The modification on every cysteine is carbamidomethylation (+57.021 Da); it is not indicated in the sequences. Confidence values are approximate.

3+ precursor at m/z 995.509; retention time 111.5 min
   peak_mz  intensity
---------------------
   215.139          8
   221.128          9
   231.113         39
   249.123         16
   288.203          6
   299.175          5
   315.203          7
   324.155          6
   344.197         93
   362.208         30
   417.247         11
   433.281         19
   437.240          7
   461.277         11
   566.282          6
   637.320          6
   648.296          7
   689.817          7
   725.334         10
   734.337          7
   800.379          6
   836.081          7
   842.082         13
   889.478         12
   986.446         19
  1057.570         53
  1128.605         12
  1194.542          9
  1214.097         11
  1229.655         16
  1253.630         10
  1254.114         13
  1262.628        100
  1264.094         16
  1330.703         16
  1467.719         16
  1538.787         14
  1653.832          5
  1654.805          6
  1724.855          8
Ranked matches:
* FTLVPPEIEAYADAHTTAPAPLFDELR	99%
Monoisotopic mass: 2983.4967 Da
Matched intensity: 79%
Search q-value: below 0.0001
Protein: O-methyltransferase family protein (MXAN_5983, Q1CZQ5)
Protein positions: 4-30
Protein's organism: Myxococcus xanthus
Precursor neutral mass: 2983.505 Da
Order not shown by the fragments: F1-T2, P6-Y11, A14-H15, P19-A20, P21-D24, L26-R27
Explained peaks:
| m/z | ion |
|---|---|
| 288.203 | y(2) |
| 417.247 | y(3) |
| 889.478 | y(7) |
| 1057.570 | y(9) |
| 1128.605 | y(10) |
| 1229.655 | y(11) |
| 1330.703 | y(12) |
| 1538.787 | y(14) |
| 1653.832 | y(15) |
| 1724.855 | y(16) |
| 1214.097 | y(22)++ |
| 1262.628 | y(23)++ |
| 249.123 | b(2) |
| 362.208 | b(3) |
| 461.277 | b(4) |
| 1654.805 | b(15) |
| 1254.114 | y(23)-NH3++ |
| 231.113 | b(2)-H2O |
| 344.197 | b(3)-H2O |
| 221.128 | a(2) |
| 433.281 | a(4) |
| 215.139 | internal TL |
| 324.155 | internal PPE |
| 437.240 | internal PPEI |
| 566.282 | internal PPEIE |
| 637.320 | internal PPEIEA |

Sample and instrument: This one is from Myxococcus xanthus DK 1622. Experimental condition: strain: DK1622 derivative. Peptides were generated by digestion with trypsin. Instrument for these spectra: Q Exactive.